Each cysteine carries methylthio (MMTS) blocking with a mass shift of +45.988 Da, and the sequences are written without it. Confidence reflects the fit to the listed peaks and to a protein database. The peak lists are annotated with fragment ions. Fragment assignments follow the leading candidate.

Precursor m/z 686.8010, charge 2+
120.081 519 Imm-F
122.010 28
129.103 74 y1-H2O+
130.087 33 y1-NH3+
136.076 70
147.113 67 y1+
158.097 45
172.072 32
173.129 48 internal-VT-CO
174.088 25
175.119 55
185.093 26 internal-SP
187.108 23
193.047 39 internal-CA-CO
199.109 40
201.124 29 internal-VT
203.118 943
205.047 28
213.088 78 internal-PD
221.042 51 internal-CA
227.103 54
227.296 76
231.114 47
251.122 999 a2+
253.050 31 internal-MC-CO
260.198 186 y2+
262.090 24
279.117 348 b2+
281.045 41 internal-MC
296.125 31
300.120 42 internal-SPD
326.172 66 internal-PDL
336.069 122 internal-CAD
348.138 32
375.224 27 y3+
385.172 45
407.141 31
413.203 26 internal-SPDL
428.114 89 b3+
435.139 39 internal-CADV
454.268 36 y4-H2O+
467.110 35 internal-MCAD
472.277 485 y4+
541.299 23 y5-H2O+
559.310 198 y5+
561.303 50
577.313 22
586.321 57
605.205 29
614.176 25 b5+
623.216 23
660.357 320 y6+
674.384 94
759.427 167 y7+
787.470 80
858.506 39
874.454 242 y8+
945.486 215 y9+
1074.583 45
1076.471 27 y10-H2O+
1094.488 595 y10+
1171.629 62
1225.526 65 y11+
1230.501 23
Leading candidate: FMCADVTSPDLK (prob. 99%)
Mods: only the fixed ones
Molecular formula: C58H93N13O19S3
Calculated monoisotopic mass: 1371.5873 Da
Mass error: +0.1 ppm
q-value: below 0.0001

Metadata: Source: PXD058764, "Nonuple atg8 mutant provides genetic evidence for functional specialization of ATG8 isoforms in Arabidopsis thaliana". Sample source (organism): Arabidopsis thaliana. The study tests whether the nine ATG8 isoforms of Arabidopsis thaliana have specialised functions, using a nonuple atg8 mutant complemented with single isoforms. Proximity labelling proteomics (TurboID fused to ATG8A or ATG8H, with TurboID alone as control) in seedlings under nitrogen starvation or control medium identifies isoform-specific interactors. Protein digestion was performed with trypsin. Instrument = Orbitrap Exploris 480; fragmentation = HCD.